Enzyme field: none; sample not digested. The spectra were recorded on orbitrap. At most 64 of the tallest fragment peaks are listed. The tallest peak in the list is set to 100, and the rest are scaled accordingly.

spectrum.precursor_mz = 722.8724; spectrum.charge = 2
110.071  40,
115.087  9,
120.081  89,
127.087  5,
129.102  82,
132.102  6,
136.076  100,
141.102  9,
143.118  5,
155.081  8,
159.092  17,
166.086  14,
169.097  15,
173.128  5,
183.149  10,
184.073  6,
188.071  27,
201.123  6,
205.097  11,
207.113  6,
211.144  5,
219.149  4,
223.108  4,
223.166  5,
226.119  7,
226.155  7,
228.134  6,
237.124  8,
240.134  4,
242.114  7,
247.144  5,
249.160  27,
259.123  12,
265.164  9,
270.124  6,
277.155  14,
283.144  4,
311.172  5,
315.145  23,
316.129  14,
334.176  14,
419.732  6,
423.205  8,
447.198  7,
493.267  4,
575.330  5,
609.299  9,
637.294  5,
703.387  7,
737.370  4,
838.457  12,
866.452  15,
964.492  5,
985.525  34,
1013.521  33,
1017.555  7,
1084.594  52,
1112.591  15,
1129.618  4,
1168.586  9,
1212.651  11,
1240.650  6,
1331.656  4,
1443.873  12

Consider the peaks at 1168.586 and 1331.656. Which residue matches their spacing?
The step is 163.070; tyrosine (Y) has residue mass 163.063 and matches it.

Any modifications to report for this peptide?
No modifications to list.

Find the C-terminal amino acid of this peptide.
Tryptophan, i.e. W.

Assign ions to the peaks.
205.097 [y1 +W], 1168.586 [y9], 1331.656 [y10 +Y], 277.155 [b2 +LY], 575.330 [b5 +AAR], 703.387 [b6 +Q], 866.452 [b7 +Y], 1013.521 [b8 +F], 1112.591 [b9 +V], 1240.650 [b10 +Q], 315.145 [y2-H2O], 316.129 [y2-NH3], 249.160 [a2], 838.457 [a7], 985.525 [a8], 1084.594 [a9], 1212.651 [a10], 120.081 [imm F], 136.076 [imm Y], 159.092 [imm W]

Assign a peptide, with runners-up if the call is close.
1. LYAARQYFVQW	near certain

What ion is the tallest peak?
The ion at m/z 136.076 is imm Y, corresponding to the immonium ion of tyrosine.

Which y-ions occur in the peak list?
y1, y9 and y10.